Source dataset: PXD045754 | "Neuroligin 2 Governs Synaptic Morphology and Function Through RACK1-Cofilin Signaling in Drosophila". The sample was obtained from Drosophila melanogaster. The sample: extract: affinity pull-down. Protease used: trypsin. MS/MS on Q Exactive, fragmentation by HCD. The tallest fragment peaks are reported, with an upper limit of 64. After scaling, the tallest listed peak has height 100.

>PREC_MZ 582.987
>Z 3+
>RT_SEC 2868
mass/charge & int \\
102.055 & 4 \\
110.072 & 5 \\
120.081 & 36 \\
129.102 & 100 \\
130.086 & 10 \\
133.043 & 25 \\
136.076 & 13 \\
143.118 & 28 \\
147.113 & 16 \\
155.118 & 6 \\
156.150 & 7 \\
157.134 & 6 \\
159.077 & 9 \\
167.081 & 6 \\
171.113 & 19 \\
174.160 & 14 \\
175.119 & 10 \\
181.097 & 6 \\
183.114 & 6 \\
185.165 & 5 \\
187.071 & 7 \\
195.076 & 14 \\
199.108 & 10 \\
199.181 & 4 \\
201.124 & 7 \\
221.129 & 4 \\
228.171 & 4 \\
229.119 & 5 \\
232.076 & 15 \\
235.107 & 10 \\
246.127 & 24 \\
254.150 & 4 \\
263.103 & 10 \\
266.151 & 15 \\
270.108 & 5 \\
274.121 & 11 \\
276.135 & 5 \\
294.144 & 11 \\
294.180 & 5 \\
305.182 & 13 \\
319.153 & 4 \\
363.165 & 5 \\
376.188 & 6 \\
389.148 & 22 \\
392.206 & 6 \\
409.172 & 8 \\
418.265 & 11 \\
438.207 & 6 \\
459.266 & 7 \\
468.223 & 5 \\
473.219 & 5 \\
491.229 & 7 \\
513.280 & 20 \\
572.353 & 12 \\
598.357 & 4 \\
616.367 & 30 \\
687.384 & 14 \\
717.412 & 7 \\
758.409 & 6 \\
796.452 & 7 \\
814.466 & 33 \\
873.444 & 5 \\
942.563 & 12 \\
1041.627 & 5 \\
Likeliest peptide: VAC(+57.02)LDFVKPTPTLGTK
How sure: 99%
PTMs: carbamidomethylation on C3; Molecular formula: C79H131N19O23S; Calculated monoisotopic mass: 1745.9386 Da; Share of listed intensity explained: 51%; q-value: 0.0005; From protein: Thioredoxin reductase 1, mitochondrial (Trxr1, P91938); Location: 140-155; Measured neutral mass: 1745.939 Da; Stretches of unproven order: V1-A2, C3-F6, P11-T12, G14-T15
What each peak is:
129.102	y1-18
120.081	F immonium
814.466	y8
616.367	y6
143.118	a2
133.043	C(cam) immonium
389.148	int C(+57.02)LD
171.113	b2
147.113	y1
305.182	y3
942.563	y9
418.265	y4
130.086	y1-17
201.124	y4-17(2+)
717.412	y7
796.452	y8-18
376.188	int LDF
1041.627	y10
598.357	y6-18